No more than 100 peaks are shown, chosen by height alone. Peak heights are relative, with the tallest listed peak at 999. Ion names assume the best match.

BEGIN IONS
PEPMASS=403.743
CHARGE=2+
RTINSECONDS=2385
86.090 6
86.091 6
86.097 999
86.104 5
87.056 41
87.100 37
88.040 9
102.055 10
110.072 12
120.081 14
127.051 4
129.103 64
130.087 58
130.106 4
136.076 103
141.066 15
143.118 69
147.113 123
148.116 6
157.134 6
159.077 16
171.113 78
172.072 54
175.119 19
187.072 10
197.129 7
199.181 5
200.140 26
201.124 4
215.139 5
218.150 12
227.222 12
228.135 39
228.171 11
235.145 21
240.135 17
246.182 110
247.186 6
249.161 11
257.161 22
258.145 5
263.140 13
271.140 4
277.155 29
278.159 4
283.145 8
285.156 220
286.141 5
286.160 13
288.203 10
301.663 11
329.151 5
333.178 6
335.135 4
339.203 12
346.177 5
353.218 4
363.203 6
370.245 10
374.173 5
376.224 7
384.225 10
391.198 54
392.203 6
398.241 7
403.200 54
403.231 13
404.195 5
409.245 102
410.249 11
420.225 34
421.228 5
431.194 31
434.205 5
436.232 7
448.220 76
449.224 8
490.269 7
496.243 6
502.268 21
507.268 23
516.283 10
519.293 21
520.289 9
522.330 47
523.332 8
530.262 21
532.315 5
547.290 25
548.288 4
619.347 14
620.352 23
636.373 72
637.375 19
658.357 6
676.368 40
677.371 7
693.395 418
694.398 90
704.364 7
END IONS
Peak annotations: 86.097 imm L/I | 87.056 imm N | 87.100 imm L/I M+1 | 129.103 y(1)-H2O | 130.087 y(1)-NH3 | 130.106 y(1)-H2O M+1 | 136.076 imm Y | 143.118 a(2) | 147.113 y(1) | 148.116 y(1) M+1 | 171.113 b(2) | 172.072 internal-GN | 200.140 internal-NL-CO | 228.135 internal-NL | 228.171 y(2)-H2O | 235.145 internal-YV-CO | 246.182 y(2) | 247.186 y(2) M+1 | 249.161 internal-LY-CO | 257.161 a(3) | 263.140 internal-YV | 277.155 internal-LY | 278.159 internal-LY M+1 | 285.156 b(3) | 286.160 b(3) M+1 | 370.245 a(4) | 376.224 internal-LYV | 391.198 internal-NLY | 392.203 internal-NLY M+1 | 398.241 b(4) | 409.245 y(3) | 410.249 y(3) M+1 | 448.220 internal-GNLY | 449.224 internal-GNLY M+1 | 490.269 internal-NLYV | 522.330 y(4) | 523.332 y(4) M+1 | 619.347 y(5)-NH3 | 636.373 y(5) | 637.375 y(5) M+1 | 676.368 y(6)-NH3 | 677.371 y(6)-NH3 M+1 | 693.395 y(6) | 694.398 y(6) M+1
Call: LGNLYVK (99%)
Mods: none
Explained intensity: 83%
Bond coverage: 6 of 6
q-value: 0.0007
Taxon: Danio rerio
Observed mass: 805.471 Da

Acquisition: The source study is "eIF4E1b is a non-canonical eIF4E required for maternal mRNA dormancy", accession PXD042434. The sample material stems from Danio rerio. The proteins underwent trypsin digestion. Fragment ions were generated by HCD.